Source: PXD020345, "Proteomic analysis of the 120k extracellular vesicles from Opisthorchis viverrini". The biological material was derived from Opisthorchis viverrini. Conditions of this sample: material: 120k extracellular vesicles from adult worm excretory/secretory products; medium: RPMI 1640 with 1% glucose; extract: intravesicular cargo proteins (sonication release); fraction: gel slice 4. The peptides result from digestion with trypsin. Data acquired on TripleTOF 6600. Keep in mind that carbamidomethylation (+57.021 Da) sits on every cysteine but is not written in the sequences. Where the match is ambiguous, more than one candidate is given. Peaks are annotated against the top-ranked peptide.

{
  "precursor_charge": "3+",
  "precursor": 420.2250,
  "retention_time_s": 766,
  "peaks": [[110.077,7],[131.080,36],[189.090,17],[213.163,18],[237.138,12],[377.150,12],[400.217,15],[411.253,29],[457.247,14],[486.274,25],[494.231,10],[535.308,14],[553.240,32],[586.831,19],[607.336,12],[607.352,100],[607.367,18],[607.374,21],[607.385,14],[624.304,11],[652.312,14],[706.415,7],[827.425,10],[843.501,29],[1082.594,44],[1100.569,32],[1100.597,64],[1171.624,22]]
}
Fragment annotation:
- a2, 131.080
- int. HV, 237.138
- y3, 411.253
- y8(2+), 486.274
- int. EQHV, 494.231
- b5, 553.240
- y5, 607.367
- a6, 624.304
- b6, 652.312
- y6, 706.415
- y7, 843.501
- y9-H2O, 1082.594
- y9, 1100.597
- y10, 1171.624
Peptide: SAEQHVPVHVR
Estimated probability: 99%
Formula: C54H87N19O16
Monoisotopic mass: 1257.6578 Da
Intensity explained: 53%
Observed mass: 1257.653 Da
Residues whose order the peaks leave open: P7-V8, H9-R11